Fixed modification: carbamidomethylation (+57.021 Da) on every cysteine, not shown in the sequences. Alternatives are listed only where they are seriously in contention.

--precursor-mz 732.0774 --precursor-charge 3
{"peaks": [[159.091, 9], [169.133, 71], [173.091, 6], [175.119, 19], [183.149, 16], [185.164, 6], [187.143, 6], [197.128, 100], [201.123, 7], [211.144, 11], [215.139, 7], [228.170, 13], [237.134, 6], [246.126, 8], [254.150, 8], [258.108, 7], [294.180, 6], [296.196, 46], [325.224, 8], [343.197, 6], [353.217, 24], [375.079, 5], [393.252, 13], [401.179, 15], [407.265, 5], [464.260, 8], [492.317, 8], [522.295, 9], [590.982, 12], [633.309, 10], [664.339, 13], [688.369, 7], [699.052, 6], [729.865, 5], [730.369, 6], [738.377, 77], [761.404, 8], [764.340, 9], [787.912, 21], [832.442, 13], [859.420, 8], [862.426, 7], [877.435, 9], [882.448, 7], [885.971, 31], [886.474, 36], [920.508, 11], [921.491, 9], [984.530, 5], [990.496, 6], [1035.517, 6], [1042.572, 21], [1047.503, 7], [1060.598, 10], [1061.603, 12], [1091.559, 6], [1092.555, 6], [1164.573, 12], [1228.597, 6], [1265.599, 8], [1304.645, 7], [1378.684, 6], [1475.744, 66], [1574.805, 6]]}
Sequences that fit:
- VKPVPVVPLTEDQKAEFAAR 99%
Modified residues: none; Chemical formula: C100H164N26O29; Calculated mass: 2193.2158 Da; Precursor mass error: -2.5 ppm; Matched intensity: 46%; Protein match: Rhamnosyl transferase (SPO3502, Q5LMR1); Position in protein: 239-258; Species: Ruegeria pomeroyi; Order taken from the database: P5-V6, D12-K14, A15-E16, F17-A19
Assigned peaks: y1 (175.119), y4 (464.260), y6 (664.339), y9 (1035.517), y10 (1164.573), y11 (1265.599), y11^2 (633.309), y12 (1378.684), y13 (1475.744), y13^2 (738.377), y14 (1574.805), y14^2 (787.912), y16^2 (885.971), y19^3 (699.052), b2 (228.170), b3 (325.224), y13-NH3^2 (729.865), b2-NH3 (211.144), b4-NH3 (407.265), internal-PVP (294.180), internal-VPV (296.196), internal-PVPVV (492.317), y13-NH3^2 13C (730.369), y16^2 13C (886.474)

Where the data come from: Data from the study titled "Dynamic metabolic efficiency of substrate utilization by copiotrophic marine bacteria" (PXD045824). Species listed for the study: Alteromonas macleodii and Ruegeria pomeroyi DSS-3. Conditions of this sample: strain: DSS-3; material: cells; medium: acetate. Proteolysis: trypsin. The experiment used Orbitrap Fusion as its mass spectrometer.